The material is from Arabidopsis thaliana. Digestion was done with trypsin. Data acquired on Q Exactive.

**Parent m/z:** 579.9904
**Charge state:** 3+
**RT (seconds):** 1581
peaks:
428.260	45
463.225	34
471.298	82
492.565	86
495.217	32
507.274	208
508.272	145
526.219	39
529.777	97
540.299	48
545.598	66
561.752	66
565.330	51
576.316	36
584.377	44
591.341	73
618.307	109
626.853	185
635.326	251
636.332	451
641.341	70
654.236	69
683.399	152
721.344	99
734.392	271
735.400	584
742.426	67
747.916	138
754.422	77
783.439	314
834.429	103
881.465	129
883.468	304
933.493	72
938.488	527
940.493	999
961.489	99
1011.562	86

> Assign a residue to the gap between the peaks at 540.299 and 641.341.
A difference of 101.042 is observed; it matches threonine (T), residue mass 101.048.

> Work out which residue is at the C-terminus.
Arginine (R).

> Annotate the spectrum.
540.299 y4; 641.341 y5; 754.422 y6; 883.468 y7; 1011.562 y8; 591.341 y10²⁺; 626.853 y11²⁺; 683.399 y12²⁺; 747.916 y13²⁺; 783.439 y14²⁺

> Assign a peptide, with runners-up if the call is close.
ATAELAGLKELTVEHR
Conf.: very strong, 99%
Close rivals: none

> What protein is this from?
Solanesyl diphosphate synthase 2, chloroplastic (SPS2, Q76FS5), residues 150 to 165; it is shared, with other genes numbering 1.

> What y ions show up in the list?
y4, y5, y6, y7, y8, y10, y11, y12, y13 and y14.